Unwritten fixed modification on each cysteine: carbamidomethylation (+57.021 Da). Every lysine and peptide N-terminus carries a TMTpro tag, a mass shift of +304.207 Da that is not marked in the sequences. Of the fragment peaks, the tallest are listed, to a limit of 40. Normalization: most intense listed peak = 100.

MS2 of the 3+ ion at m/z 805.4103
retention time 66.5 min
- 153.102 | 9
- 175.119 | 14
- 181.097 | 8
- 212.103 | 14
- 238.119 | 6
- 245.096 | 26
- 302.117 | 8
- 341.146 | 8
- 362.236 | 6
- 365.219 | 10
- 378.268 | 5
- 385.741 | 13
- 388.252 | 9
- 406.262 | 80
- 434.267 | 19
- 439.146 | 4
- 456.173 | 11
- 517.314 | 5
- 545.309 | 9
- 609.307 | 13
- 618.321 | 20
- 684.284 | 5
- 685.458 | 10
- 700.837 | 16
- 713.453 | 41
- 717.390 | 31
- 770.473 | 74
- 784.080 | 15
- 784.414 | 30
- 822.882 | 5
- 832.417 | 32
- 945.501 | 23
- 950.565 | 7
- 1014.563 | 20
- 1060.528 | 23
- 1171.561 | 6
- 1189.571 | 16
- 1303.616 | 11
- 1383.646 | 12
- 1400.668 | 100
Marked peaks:
  175.119 y1
  618.321 y5
  717.390 y6
  832.417 y7
  945.501 y8
  1060.528 y9
  1189.571 y10
  1303.616 y11
  1400.668 y12
  700.837 y12++
  822.882 y14++
  406.262 b1
  713.453 b4
  770.473 b5
  1014.563 b7
  1171.561 y10-H2O
  1383.646 y12-NH3
  950.565 b7-CH4SO
  378.268 a1
  685.458 a4
  784.080 prec-CH4SO+++
  212.103 int PN
  245.096 int PM[+15.9949]
  302.117 int GPM[+15.9949]
  341.146 int PNE
  365.219 int PPLG
  456.173 int PNED
  609.307 int PPLGPM[+15.9949]
  684.284 int PNEDID
  784.414 prec-CH4SO+++ iso1
Hits: {"TPPLGPM[+15.9949]PNEDIDVSNLER": "high"}
PTMs: oxidation on M7
Calculated monoisotopic mass: 2413.2120 Da
Matched intensity: 88%
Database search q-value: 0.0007
Protein match: Large ribosomal subunit protein mL38 (Mrpl38, Q8K2M0)

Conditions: The sample material stems from Mus musculus. Recorded for this sample: extract: streptavidin-enriched biotinylated proteins; fraction: fraction 4. The peptides result from digestion with trypsin. These are HCD spectra.